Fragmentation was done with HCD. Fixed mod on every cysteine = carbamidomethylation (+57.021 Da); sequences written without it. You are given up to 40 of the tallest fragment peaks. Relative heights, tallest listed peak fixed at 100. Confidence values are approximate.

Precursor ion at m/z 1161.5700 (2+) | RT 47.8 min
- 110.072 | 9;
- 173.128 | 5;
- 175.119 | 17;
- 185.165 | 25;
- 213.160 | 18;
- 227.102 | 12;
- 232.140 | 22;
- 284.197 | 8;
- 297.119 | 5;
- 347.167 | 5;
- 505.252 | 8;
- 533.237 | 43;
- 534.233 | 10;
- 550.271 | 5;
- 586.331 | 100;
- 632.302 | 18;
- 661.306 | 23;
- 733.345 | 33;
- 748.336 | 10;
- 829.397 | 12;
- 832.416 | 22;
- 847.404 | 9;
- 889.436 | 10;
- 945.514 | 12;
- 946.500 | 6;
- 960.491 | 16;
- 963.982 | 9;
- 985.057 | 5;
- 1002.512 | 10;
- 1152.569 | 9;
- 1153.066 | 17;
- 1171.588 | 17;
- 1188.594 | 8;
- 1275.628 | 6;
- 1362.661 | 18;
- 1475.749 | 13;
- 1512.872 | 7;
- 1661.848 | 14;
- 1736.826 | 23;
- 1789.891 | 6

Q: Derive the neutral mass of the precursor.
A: The calculation (m/z − 1.00728) × 2 returns 2321.125 Da.

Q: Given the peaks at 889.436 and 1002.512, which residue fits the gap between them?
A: A residue mass of 113.084, that of leucine or isoleucine (L/I), matches the observed gap of 113.076.

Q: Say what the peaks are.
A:
y1 +R: 175.119
y5: 586.331
y8 +STD: 889.436
y9 +L: 1002.512
y10 +W: 1188.594
y11 +S: 1275.628
y12 +S: 1362.661
y13 +I: 1475.749
y15 +SV: 1661.848
y16 +Q: 1789.891
y17++ +H: 963.982
b3 +[Gln->pyro-Glu]-QAN: 297.119
b6 +VHQ: 661.306
b7 +S: 748.336
b8 +V: 847.404
b9 +I: 960.491
b16: 1736.826
y10-NH3: 1171.588
b8-H2O: 829.397
prec-H2O++: 1152.569
prec-NH3++: 1153.066
internal-VI-CO: 185.165
internal-VI: 213.160
Imm-H: 110.072

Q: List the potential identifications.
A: [Gln->pyro-Glu]-QANVHQSVISSWLSTDPAKDR
Confidence in the match: probable
Alternatives: none

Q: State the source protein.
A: Nucleoporin Nup43 (NUP43, Q8NFH3), residues 319 to 339.

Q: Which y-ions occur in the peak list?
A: y1, y5, y8, y9, y10, y11, y12, y13, y15, y16 and y17.

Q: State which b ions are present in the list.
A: b3, b6, b7, b8, b9 and b16.

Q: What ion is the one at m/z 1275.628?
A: mz=1275.628; ion=y11; description=the last 11 residues (SWLSTDPAKDR), charge 1+